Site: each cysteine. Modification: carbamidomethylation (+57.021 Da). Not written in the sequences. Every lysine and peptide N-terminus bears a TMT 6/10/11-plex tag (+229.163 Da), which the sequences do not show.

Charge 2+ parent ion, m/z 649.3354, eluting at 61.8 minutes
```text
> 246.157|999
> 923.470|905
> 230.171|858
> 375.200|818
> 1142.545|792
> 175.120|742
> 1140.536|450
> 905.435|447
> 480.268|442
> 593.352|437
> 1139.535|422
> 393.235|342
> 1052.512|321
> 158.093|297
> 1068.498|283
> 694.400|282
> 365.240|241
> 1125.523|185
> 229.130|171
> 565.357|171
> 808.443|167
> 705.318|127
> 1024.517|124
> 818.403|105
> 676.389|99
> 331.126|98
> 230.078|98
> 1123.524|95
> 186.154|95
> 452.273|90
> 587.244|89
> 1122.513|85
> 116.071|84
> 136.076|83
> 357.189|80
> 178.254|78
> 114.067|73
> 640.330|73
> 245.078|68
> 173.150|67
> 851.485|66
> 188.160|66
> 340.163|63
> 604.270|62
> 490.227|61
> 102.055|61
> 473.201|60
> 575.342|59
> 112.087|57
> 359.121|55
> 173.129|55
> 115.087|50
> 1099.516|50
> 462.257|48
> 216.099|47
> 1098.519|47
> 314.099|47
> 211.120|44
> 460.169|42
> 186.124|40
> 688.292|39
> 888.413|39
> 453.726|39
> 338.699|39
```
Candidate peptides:
  YSLTNDEAR (prob. 0.99)
Modified residues: only the fixed ones
Molecular formula: C52[13C]4H89N14[15N]O20
Calculated monoisotopic mass: 1296.6513 Da
Mass error: +3.8 ppm
Bond coverage: 8 of 8
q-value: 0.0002
From protein: Superfamily I DNA/RNA helicase (Dhaf_0634, B8FV53)
Organism: Desulfitobacterium hafniense
Neutral mass: 1296.656 Da
Residues whose order the peaks leave open: none
Fragment ions:
- y1, 175.120
- y2, 246.157
- y3, 375.200
- y4, 490.227
- y5, 604.270
- y6, 705.318
- y7, 818.403
- y8, 905.435
- b1, 393.235
- b2, 480.268
- b3, 593.352
- b4, 694.400
- b5, 808.443
- b6, 923.470
- b7, 1052.512
- y1-NH3, 158.093
- y2-NH3, 229.130
- y3-H2O, 357.189
- y4-NH3, 473.201
- y5-NH3, 587.244
- y6-NH3, 688.292
- y8-NH3, 888.413
- b2-H2O, 462.257
- b3-H2O, 575.342
- b4-H2O, 676.389
- a1, 365.240
- a2, 452.273
- a3, 565.357
- a7, 1024.517
- prec-H2O^2, 640.330
- int. TN, 216.099
- int. ND, 230.078
- int. DE, 245.078
- int. TND, 331.126
- int. NDE, 359.121
- int. TNDE, 460.169
- immonium E, 102.055
- immonium R-NH3, 112.087
- immonium Y, 136.076
- whole tag, 230.171

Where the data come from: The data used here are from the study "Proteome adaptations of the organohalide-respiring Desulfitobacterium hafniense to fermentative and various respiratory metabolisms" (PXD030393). Species sampled: Desulfitobacterium hafniense DCB-2. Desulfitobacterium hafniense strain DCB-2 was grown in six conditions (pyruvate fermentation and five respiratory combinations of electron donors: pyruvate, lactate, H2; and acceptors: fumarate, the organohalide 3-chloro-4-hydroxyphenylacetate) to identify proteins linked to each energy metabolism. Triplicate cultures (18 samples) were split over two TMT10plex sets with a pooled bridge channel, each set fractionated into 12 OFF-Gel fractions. Sample details: strain: DCB-2; material: cells; extract: OFF-Gel peptide fraction; fraction: 02. Proteolytic enzyme: trypsin. Note that the data were acquired on Orbitrap Fusion Lumos with HCD fragmentation.